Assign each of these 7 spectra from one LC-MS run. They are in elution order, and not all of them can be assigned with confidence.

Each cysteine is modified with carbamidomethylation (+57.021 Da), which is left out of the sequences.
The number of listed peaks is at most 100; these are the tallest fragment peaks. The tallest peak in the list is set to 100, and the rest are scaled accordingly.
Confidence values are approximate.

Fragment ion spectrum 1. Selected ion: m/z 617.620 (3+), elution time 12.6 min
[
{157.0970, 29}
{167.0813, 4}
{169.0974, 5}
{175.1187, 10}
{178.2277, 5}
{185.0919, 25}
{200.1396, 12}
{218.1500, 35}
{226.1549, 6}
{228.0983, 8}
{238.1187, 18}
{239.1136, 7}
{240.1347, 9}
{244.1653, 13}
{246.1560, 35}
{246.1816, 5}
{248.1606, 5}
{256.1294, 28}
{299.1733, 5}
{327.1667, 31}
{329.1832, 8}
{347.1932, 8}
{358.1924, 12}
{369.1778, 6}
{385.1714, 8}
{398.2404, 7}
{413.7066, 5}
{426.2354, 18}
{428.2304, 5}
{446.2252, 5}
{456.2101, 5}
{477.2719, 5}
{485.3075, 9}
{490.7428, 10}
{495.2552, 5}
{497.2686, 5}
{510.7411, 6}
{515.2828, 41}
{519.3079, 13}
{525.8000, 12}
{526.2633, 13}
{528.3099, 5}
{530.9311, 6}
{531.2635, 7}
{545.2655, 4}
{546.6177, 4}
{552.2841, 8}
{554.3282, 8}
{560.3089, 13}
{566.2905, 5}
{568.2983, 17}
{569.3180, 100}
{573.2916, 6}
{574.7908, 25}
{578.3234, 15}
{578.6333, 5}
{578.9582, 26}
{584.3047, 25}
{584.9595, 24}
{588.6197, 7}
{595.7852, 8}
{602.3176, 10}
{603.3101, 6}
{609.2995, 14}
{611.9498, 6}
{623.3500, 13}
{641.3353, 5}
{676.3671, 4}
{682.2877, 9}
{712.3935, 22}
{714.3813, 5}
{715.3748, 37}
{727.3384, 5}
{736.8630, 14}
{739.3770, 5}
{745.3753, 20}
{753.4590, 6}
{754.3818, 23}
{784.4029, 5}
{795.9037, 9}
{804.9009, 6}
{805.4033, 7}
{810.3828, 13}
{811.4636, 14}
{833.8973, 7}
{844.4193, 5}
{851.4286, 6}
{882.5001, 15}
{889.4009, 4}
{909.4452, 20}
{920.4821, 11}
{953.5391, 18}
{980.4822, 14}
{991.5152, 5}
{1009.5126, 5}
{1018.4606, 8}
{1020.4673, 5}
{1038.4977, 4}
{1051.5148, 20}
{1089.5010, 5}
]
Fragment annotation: [(218.1500, "y2 +AK"), (347.1932, "y3 +E"), (515.2828, "y5 +PA"), (682.2877, "y6 +S[Phospho]"), (810.3828, "y7 +K"), (833.8973, "y16 2+"), (185.0919, "b2 +SP"), (754.3818, "b8"), (200.1396, "y2-H2O"), (329.1832, "y3-H2O"), (497.2686, "y5-H2O"), (584.3047, "y6-H3PO4"), (712.3935, "y7-H3PO4"), (167.0813, "b2-H2O"), (552.2841, "b6-H2O"), (369.1778, "b8-NH3 2+"), (157.0970, "a2"), (584.9595, "precursor-H3PO4 3+"), (611.9498, "precursor-NH3 3+"), (385.1714, "int PSEA")]
Proposed sequence: SPGEAKSPSEAKS[Phospho]PAEAK
Est. probability: 85%
Alternatives: nothing close
Share of listed intensity explained: 26%
Protein's organism: Mus musculus

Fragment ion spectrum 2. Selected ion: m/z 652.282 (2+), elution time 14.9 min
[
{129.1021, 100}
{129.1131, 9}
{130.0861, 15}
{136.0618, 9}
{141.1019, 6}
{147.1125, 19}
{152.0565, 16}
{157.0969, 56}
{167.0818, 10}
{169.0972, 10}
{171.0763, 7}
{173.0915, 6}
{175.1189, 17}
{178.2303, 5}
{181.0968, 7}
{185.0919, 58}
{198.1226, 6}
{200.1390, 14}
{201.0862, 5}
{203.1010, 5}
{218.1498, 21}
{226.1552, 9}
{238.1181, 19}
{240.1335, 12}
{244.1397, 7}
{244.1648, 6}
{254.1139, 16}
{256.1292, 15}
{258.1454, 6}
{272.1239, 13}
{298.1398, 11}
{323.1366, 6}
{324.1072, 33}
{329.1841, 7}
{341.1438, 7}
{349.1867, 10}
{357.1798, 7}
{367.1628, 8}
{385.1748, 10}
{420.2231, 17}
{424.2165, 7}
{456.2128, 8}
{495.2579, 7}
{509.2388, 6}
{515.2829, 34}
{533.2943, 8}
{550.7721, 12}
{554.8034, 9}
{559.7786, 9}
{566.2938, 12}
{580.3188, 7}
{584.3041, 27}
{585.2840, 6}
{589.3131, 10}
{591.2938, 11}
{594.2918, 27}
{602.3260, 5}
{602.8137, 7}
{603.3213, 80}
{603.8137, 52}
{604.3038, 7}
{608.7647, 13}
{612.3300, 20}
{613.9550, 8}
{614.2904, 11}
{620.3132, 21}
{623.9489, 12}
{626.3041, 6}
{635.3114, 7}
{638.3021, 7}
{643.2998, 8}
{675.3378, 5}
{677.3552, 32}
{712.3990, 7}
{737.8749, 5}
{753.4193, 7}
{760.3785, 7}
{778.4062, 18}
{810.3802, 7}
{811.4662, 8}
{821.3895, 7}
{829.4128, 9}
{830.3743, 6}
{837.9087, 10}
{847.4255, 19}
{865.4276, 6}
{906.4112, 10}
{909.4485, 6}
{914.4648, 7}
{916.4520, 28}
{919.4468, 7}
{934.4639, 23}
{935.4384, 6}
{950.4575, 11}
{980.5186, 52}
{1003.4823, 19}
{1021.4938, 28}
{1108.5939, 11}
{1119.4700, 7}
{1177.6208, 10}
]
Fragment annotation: [(175.1189, "y1 +R"), (349.1867, "y3 +SS"), (420.2231, "y4 +A"), (677.3552, "y7 +GSI"), (778.4062, "y8 +T"), (1119.4700, "y11 +SSS[Phospho]"), (608.7647, "y12 2+ +P"), (185.0919, "b2 +SP"), (272.1239, "b3 +S"), (244.1397, "y2-H2O"), (602.3260, "y6-H2O"), (847.4255, "y9-H3PO4"), (424.2165, "y9-H3PO4 2+"), (934.4639, "y10-H3PO4"), (1021.4938, "y11-H3PO4"), (559.7786, "y12-H3PO4 2+"), (167.0818, "b2-H2O"), (254.1139, "b3-H2O"), (341.1438, "b4-H2O"), (157.0969, "a2"), (240.1335, "int GSI-H2O"), (258.1454, "int GSI"), (329.1841, "int GSIA"), (129.1131, "Imm-R")]
Proposed sequence: SPSSS[Phospho]TGSIASSR
Est. probability: 80%
Alternatives: SPSS[Phospho]STGSIASSR (prob. 15%)
Protein's organism: Mus musculus

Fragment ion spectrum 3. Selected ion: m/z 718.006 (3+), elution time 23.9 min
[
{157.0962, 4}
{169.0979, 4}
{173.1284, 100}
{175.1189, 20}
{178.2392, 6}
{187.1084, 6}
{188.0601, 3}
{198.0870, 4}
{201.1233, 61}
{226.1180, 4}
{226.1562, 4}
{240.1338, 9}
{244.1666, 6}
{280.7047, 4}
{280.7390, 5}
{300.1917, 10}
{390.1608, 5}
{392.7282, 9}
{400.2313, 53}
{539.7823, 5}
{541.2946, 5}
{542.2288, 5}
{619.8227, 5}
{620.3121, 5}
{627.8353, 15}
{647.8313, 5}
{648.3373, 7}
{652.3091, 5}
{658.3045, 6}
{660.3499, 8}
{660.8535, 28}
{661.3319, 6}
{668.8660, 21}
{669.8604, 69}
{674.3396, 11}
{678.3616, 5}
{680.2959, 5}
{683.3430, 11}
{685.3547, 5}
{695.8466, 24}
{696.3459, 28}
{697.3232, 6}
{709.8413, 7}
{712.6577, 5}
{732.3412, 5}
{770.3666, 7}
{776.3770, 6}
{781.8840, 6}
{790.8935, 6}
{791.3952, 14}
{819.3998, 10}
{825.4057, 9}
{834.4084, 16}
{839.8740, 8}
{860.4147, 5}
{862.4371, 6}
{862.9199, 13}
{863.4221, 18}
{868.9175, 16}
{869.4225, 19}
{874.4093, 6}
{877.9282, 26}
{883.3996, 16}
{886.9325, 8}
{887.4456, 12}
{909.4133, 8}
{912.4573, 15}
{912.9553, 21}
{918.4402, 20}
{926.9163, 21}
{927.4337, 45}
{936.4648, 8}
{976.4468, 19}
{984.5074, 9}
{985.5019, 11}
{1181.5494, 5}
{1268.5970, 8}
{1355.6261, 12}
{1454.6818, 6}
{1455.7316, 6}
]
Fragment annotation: [(175.1189, "y1 +R"), (400.2313, "y3 +PQ"), (732.3412, "y13 2+"), (839.8740, "y16 2+ +GSA"), (883.3996, "y17 2+ +S"), (926.9163, "y18 2+ +S"), (976.4468, "y19 2+ +V"), (201.1233, "b2 +TV"), (300.1917, "b3 +V"), (647.8313, "y12-H3PO4 2+"), (683.3430, "y13-H3PO4 2+"), (790.8935, "y16-H3PO4 2+"), (834.4084, "y17-H3PO4 2+"), (877.9282, "y18-H3PO4 2+"), (173.1284, "a2"), (685.3547, "precursor-H3PO4 3+"), (648.3373, "y12-H3PO4 2+ 13C")]
Proposed sequence: TVVSSGSAAGEGEVRPST[Phospho]PQR
Est. probability: 55%
Alternatives: TVVSSGSAAGEGEVRPS[Phospho]TPQR (prob. 35%)
Protein's organism: Mus musculus

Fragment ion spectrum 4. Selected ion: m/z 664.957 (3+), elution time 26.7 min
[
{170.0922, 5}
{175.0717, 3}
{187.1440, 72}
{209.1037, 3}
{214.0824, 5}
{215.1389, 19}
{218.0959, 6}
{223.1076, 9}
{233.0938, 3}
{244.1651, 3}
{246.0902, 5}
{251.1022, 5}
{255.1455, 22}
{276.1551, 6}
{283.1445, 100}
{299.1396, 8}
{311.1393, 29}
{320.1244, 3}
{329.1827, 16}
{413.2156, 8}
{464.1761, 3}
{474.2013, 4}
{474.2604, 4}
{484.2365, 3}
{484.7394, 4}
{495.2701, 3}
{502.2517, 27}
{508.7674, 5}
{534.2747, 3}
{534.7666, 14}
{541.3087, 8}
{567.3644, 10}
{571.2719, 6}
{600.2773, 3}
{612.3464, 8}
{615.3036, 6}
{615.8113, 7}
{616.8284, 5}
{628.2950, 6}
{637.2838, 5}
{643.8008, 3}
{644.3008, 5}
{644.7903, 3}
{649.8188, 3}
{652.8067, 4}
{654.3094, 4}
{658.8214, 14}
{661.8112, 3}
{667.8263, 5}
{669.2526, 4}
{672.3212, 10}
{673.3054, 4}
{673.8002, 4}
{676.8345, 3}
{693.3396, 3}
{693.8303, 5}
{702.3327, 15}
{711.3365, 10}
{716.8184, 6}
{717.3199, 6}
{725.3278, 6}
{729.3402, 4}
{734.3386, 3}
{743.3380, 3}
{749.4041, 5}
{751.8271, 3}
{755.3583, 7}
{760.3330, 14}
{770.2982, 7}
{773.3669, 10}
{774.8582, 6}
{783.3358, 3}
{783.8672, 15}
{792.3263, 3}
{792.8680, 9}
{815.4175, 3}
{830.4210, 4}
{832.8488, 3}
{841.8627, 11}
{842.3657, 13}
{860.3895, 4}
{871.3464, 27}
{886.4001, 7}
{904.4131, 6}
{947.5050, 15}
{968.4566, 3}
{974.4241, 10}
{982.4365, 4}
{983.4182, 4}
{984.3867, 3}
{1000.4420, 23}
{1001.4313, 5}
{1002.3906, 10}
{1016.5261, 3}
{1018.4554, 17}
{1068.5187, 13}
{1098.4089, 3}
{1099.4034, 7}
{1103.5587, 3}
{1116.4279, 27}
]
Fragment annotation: [(255.1455, "y2 +HV"), (413.2156, "y4 +SA"), (541.3087, "y5 +K"), (612.3464, "y6 +A"), (749.4041, "y7 +H"), (947.5050, "y9 +PT"), (474.2604, "y9 2+"), (644.7903, "y12 2+ +SSS[Phospho]"), (673.3054, "y13 2+ +G"), (716.8184, "y14 2+ +S"), (760.3330, "y15 2+ +S"), (841.8627, "y16 2+ +Y"), (311.1393, "b2 +FY"), (474.2013, "b3 +Y"), (792.3263, "b7"), (1016.5261, "y10-H3PO4"), (508.7674, "y10-H3PO4 2+"), (1103.5587, "y11-H3PO4"), (667.8263, "y14-H3PO4 2+"), (711.3365, "y15-H3PO4 2+"), (751.8271, "y15-NH3 2+"), (792.8680, "y16-H3PO4 2+"), (832.8488, "y16-H2O 2+"), (283.1445, "a2"), (717.3199, "y14 2+ 13C"), (842.3657, "y16 2+ 13C")]
Proposed sequence: FYYSSGSSS[Phospho]PTHAKSAHV
Est. probability: 95%
Alternatives: nothing close
Share of listed intensity explained: 34%
Protein's organism: Mus musculus

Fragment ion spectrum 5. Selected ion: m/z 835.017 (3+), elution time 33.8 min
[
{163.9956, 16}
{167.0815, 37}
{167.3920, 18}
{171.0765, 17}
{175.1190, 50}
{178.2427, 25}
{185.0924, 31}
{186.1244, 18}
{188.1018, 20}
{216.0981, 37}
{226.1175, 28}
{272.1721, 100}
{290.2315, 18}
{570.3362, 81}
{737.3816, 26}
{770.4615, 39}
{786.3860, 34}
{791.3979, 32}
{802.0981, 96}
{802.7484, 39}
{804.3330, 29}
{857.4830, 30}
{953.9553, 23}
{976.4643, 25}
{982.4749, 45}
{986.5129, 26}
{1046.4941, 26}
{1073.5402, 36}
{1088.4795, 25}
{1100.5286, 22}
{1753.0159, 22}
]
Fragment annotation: [(175.1190, "y1 +R"), (570.3362, "y5"), (857.4830, "y8 +SSL"), (216.0981, "b2 +NT"), (188.1018, "a2")]
Proposed sequence: NTQGGHS[Phospho]RNSSGS[Phospho]SESSLPNLAR
Est. probability: 10%
Alternatives: NTQGGHS[Phospho]RNSS[Phospho]GSSESSLPNLAR (prob. 10%); NTQGGHS[Phospho]RNS[Phospho]SGSSESSLPNLAR (prob. 10%); NTQGGHSRNSS[Phospho]GS[Phospho]SESSLPNLAR (prob. 10%)

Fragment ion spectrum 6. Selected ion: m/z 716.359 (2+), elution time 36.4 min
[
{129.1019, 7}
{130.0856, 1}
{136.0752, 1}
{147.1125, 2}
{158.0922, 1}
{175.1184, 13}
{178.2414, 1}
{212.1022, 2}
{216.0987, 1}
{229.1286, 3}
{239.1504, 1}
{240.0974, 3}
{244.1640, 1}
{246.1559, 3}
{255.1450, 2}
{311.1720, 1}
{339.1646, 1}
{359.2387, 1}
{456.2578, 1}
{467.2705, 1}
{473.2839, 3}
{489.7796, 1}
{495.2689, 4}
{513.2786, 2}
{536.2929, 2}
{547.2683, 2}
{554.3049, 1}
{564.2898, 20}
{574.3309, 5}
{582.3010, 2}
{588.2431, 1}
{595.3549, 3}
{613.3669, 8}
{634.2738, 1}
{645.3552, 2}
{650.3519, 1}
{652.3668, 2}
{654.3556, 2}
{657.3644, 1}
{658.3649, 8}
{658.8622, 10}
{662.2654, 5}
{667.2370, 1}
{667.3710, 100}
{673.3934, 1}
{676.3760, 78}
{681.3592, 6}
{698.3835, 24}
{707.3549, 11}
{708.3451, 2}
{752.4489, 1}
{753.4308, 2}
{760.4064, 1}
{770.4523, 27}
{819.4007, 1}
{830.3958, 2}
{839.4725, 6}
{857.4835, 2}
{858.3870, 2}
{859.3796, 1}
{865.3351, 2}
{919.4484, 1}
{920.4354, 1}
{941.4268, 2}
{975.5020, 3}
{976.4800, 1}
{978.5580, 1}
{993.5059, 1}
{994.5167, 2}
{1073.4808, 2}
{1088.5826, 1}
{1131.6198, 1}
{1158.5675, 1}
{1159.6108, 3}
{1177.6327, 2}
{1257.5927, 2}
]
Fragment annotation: [(175.1184, "y1 +R"), (246.1559, "y2 +A"), (359.2387, "y3 +I"), (473.2839, "y4 +N"), (574.3309, "y5 +T"), (673.3934, "y6 +V"), (770.4523, "y7 +P"), (240.0974, "b2 +[Gln->pyro-Glu]-QQ"), (339.1646, "b3 +V"), (495.2689, "b4 +R"), (662.2654, "b5 +S[Phospho]"), (858.3870, "b7 +PV"), (1073.4808, "b9 +TN"), (1257.5927, "b11 +IA"), (158.0922, "y1-NH3"), (229.1286, "y2-NH3"), (456.2578, "y4-NH3"), (752.4489, "y7-H2O"), (753.4308, "y7-NH3"), (839.4725, "y8-H3PO4"), (919.4484, "y8-H2O"), (920.4354, "y8-NH3"), (564.2898, "b5-H3PO4"), (760.4064, "b7-H3PO4"), (941.4268, "b8-H2O"), (975.5020, "b9-H3PO4"), (1088.5826, "b10-H3PO4"), (1159.6108, "b11-H3PO4"), (212.1022, "a2"), (311.1720, "a3"), (467.2705, "a4"), (634.2738, "a5"), (830.3958, "a7"), (667.3710, "precursor-H3PO4 2+"), (707.3549, "precursor-H2O 2+"), (216.0987, "int TN")]
Proposed sequence: [Gln->pyro-Glu]-QQVRS[Phospho]PVTNIAR
Est. probability: 99%
Alternatives: nothing close
Share of listed intensity explained: 56%
Protein's organism: Mus musculus

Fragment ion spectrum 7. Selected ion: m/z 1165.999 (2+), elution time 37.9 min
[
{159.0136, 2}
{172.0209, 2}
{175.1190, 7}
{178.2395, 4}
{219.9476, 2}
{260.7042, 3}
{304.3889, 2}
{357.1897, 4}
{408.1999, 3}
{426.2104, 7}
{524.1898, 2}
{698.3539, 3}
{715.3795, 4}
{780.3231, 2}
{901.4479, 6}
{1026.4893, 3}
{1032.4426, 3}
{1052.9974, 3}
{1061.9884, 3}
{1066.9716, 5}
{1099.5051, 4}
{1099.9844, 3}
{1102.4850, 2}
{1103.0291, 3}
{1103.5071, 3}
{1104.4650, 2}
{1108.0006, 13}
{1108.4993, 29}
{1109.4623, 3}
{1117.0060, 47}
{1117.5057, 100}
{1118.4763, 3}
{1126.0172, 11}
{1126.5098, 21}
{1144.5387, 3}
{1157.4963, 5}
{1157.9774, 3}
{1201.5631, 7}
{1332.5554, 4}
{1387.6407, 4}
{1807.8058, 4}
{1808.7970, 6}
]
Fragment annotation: [(175.1190, "y1 +R"), (715.3795, "y7"), (901.4479, "y8 +W"), (1144.5387, "y11 +GGE"), (1201.5631, "y12 +G"), (1387.6407, "y14 +GE"), (1807.8058, "y18"), (357.1897, "b3 +EAR"), (524.1898, "b4 +S[Phospho]"), (698.3539, "y7-NH3"), (426.2104, "b4-H3PO4"), (1032.4426, "b10-H3PO4"), (1332.5554, "b14-H3PO4"), (1117.0060, "precursor-H3PO4 2+"), (1157.4963, "precursor-NH3 2+"), (1117.5057, "precursor-H3PO4 2+ 13C"), (1808.7970, "y18 13C")]
Proposed sequence: EARS[Phospho]PGHEGEGGGEWPGISGER
Est. probability: 90%
Alternatives: nothing close
Share of listed intensity explained: 62%
Protein's organism: Mus musculus

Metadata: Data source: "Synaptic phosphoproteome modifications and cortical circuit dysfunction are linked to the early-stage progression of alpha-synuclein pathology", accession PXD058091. Species of origin: Mus musculus. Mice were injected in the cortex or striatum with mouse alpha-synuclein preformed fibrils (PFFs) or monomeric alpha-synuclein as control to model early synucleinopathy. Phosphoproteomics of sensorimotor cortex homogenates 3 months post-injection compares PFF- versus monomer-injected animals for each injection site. Sample conditions: strain: C57; material: sensorimotor cortex homogenate; treatment: monomeric alpha-synuclein (control); time: 3 months post-injection; extract: phosphopeptide enrichment (PolyMAC). Enzyme used for proteolysis: trypsin. Fragmentation was carried out by HCD, with Orbitrap Fusion Lumos as the instrument.